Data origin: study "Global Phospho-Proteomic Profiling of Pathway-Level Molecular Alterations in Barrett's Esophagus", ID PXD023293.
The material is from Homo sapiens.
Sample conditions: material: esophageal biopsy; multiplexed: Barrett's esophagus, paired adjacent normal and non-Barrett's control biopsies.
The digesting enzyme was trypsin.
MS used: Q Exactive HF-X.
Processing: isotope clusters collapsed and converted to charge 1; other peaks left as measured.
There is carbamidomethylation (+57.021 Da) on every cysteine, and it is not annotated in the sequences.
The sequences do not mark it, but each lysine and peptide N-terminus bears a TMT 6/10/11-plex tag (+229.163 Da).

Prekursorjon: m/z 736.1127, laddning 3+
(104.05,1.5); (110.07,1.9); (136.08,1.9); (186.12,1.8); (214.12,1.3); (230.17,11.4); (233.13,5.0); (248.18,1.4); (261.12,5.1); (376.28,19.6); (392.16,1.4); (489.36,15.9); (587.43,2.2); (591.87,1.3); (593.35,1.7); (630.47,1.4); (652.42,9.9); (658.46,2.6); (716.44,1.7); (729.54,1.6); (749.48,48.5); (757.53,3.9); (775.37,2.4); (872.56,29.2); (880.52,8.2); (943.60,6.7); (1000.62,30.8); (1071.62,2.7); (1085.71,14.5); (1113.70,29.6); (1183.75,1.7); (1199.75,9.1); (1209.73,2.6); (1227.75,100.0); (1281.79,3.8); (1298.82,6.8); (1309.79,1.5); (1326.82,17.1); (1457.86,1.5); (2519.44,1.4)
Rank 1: KAVDAGLNVMPYIK (confidence 99%)
Elemental formula: C93[13C]12H175N20[15N]3O25S
Calculated mass: 2205.3164 Da
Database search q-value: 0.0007
Protein: Cytoplasmic aconitate hydratase (ACO1, P21399)
Position in protein: 455-468
Organism: Homo sapiens
Measured neutral mass: 2205.316 Da
Peak annotations:
  104.05 M immonium
  136.08 Y immonium
  186.12 internal NV-CO
  214.12 internal NV
  230.17 tag ion
  233.13 internal PY-CO
  261.12 internal PY
  376.28 y1
  392.16 internal MPY
  489.36 y2
  587.43 b1
  630.47 a2
  652.42 y3
  658.46 b2
  729.54 a3
  749.48 y4
  757.53 b3
  872.56 b4
  880.52 y5
  943.60 b5
  1000.62 b6
  1085.71 a7
  1113.70 b7
  1199.75 a8
  1209.73 b8-H2O
  1227.75 b8
  1298.82 a9
  1309.79 b9-NH3
  1326.82 b9
  1457.86 b10